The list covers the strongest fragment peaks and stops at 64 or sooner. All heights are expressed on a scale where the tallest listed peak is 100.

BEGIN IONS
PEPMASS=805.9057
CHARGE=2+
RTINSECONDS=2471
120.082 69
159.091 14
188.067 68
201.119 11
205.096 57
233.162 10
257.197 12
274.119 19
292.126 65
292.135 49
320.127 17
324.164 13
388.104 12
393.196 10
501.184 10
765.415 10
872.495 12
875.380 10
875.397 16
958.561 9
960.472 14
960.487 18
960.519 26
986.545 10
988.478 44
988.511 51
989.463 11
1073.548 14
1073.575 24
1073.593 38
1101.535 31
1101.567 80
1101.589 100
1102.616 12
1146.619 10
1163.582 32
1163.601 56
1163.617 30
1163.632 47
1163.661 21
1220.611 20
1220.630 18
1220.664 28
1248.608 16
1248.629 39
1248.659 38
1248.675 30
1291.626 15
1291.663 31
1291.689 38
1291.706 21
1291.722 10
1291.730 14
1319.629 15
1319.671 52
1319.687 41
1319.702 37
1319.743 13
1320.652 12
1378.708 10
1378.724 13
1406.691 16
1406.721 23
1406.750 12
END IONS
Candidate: DGFQPSRSIIFASW
Probability correct: 0.99
Modifications: none; Elemental formula: C75H107N19O21; Backbone bonds with an ion: 8 of 13; From protein: Transferrin receptor protein 1 (TFRC, P02786); Measured neutral mass: 1609.797 Da
Explained peaks: b10 1101.567, Imm-F 120.082, y2 292.126, y1 205.096, b12 1319.671, b9 988.478, b11 1248.629, y11 1291.689, a12 1291.663, y10 1163.617, a10 1073.575, b13 1406.721, y2-H2O 274.119, a11 1220.630, a9 960.487, b3 320.127, b8 875.397, Imm-W 159.091, a13 1378.708

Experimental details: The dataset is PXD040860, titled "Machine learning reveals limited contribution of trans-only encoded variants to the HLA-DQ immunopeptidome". This one is from Homo sapiens. Sample details: run type: fraction series; strain: IHW09052; material: HLA-homozygous B lymphoblastoid cells; medium: RPMI with 15% fetal bovine serum and sodium pyruvate; extract: HLA-DQ-bound peptides (SPVL3 antibody affinity eluate); fraction: RP-HPLC fraction 26. No enzymatic digestion preceded the measurement of these peptides. Instrument | TripleTOF 5600.